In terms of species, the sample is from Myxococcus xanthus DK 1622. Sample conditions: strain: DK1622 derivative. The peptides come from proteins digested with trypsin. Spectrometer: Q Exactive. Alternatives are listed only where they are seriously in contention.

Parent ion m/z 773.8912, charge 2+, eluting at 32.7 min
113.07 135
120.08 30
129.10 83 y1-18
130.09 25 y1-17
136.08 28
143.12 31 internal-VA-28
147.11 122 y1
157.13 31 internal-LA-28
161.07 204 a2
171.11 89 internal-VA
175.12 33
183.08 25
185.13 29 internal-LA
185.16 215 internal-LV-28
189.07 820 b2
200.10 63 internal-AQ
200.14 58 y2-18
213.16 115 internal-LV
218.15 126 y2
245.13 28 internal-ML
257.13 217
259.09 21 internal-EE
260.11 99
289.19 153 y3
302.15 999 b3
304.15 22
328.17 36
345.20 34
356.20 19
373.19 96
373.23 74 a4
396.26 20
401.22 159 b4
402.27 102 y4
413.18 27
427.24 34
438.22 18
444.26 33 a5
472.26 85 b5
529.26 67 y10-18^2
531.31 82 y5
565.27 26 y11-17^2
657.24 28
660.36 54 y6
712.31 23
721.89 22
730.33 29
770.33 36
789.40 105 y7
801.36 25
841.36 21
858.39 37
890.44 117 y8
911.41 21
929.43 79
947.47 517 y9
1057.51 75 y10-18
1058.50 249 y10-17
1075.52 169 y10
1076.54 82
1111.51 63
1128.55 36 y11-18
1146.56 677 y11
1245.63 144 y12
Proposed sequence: GMLVAQGTEEELAAK
ID confidence: confident
Other contenders: -
Mods: none
Elemental formula: C65H111N17O24S
Theoretical neutral mass: 1545.7709 Da
Mass error: -1.9 ppm
Matched intensity: 82%
Bond coverage: 13 of 14
Protein: ABC transporter, ATP-binding protein (MXAN_1547, Q1DC24)
Observed mass: 1545.768 Da
Order not shown by the fragments: G1-M2